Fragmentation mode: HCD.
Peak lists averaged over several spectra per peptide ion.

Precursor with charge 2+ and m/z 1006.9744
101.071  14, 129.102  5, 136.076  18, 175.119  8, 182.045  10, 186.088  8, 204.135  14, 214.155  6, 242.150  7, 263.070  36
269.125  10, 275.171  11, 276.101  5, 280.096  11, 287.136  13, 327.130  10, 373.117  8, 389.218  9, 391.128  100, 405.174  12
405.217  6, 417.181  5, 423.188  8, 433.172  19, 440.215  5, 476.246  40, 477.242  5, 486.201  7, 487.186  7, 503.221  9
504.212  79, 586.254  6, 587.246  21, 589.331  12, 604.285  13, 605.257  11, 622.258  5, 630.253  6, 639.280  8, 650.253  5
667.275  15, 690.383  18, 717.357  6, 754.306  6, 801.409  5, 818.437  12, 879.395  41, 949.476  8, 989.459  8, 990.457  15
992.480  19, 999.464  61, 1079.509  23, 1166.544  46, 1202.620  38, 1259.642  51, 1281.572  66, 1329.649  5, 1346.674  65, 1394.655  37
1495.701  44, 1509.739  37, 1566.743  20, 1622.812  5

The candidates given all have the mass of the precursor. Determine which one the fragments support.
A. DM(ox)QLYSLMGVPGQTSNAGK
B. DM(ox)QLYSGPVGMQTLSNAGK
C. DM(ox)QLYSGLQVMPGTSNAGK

Answer: B

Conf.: 0.99
What each peak is:
b3	391.128
b4	504.212
y14	1346.674
y13	1259.642
y5	476.246
y12	1202.620
y15	1509.739
b2	263.070
y7	690.383
imm Y	136.076
b5	667.275
y2	204.135
imm Q	101.071
y6	589.331
y8	818.437
int YSGP	405.174
y3	275.171
b3-CH4SO	327.130
y4	389.218
b3-H2O	373.117
y9	949.476
a5	639.280
int NA	186.088
b4-NH3	487.186
b4-H2O	486.201
int QL	242.150
b6	754.306
int QLY	405.217
int QL-CO	214.155
y16	1622.812
y1-H2O	129.102
int M(ox)Q	276.101
y5 isotope	477.242
y8-NH3	801.409
b5-NH3	650.253
b4-CH4SO	440.215
y14-NH3	1329.649